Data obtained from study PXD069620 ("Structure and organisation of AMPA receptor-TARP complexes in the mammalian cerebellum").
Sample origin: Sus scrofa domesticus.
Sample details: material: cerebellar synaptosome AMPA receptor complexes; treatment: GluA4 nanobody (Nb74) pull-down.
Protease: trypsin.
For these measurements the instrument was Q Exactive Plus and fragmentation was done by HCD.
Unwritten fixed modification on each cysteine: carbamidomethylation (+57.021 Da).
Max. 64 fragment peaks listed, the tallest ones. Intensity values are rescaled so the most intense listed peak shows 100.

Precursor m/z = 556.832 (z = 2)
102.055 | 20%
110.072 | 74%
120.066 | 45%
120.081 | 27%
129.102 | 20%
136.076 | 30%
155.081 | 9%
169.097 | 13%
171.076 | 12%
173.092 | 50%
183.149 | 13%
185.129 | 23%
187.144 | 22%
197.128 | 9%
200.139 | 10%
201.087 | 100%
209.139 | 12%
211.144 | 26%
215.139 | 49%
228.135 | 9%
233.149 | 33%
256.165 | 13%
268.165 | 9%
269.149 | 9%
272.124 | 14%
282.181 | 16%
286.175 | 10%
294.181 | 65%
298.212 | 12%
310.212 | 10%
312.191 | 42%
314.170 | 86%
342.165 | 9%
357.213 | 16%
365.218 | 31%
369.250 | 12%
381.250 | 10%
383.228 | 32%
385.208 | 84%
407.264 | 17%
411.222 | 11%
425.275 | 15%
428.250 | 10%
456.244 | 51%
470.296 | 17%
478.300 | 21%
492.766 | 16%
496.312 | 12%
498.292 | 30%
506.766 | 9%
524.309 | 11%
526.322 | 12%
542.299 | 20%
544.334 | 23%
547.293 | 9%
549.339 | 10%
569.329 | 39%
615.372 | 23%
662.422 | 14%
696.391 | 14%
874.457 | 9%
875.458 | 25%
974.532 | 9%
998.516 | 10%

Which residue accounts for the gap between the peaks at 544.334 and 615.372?
The residue matching the gap of 71.038 is alanine (A), residue mass 71.037.

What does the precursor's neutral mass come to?
1111.649 Da. Working: subtract the proton mass 1.00728 from the m/z, then multiply by 2.

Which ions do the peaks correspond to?
120.066 is y1; 233.149 is y2; 544.334 is y5; 615.372 is y6; 201.087 is b2; 314.170 is b3; 385.208 is b4; 498.292 is b5; 569.329 is b6; 102.055 is y1-H2O; 215.139 is y2-H2O; 526.322 is y5-H2O; 173.092 is a2; 286.175 is a3; 357.213 is a4; 470.296 is a5; 256.165 is int. AIA; 282.181 is int. IAP; 294.181 is int. PLT-H2O; 298.212 is int. IAI; 312.191 is int. PLT; 369.250 is int. IAIA; 383.228 is int. APLT; 425.275 is int. PLTI

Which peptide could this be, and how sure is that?
AEIAIAPLTIT 0.99

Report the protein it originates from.
Glutamate receptor (A0A480ECV5), residues 494 to 504; it is shared, with other genes numbering 9.

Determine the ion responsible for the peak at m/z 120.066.
At m/z 120.066: y1, corresponding to the last residue (T), charge 1+.